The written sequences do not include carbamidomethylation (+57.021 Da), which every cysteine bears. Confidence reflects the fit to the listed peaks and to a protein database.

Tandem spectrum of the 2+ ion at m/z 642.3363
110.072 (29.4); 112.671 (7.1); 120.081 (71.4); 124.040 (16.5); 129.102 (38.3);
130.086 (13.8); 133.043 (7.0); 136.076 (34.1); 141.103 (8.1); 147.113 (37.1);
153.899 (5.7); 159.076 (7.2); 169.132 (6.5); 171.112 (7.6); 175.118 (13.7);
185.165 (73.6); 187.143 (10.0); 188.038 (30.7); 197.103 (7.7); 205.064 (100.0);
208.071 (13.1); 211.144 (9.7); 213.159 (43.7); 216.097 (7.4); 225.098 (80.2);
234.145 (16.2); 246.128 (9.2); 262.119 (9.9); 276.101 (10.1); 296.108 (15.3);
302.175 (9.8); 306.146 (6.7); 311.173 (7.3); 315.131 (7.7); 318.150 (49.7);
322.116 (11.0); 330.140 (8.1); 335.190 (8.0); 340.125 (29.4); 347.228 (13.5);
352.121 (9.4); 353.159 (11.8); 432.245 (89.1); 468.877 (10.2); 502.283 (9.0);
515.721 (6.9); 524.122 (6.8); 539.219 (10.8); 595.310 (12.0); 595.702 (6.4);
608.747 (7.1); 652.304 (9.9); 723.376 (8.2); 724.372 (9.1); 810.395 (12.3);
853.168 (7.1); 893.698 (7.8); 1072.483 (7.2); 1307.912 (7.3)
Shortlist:
1. VLFNSGAYPTSK	confident
Modified residues: none; Elemental formula: C59H90N14O18; Calculated mass: 1282.6558 Da; Explained intensity: 42%; Protein match: Photosystem II Psb31 protein domain-containing protein (PTTT1_LOCUS8987, A0A8J9SXJ5); Organism: Phaeodactylum tricornutum; Peptide ends: one end was not made by the enzyme; Residues the ladder does not order: V1-L2, F3-N4, G6-A7
Peak labels: {"y1": 147.113, "y2": 234.145, "y3": 335.190, "y4": 432.245, "y5": 595.310, "y7": 723.376, "y8": 810.395, "b2": 213.159, "y1-H2O": 129.102, "y1-NH3": 130.086, "a2": 185.165, "int SGA": 216.097, "int NSGA": 330.140, "imm. F": 120.081, "imm. Y": 136.076}

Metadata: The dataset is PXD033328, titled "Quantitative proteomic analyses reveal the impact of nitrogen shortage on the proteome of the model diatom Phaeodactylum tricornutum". Organism(s): Phaeodactylum tricornutum. Conditions of this sample: strain: Pt1 CCMP2561; material: cells; time: 7 days. Proteins were digested with trypsin. Spectra were recorded on Q Exactive HF using HCD fragmentation.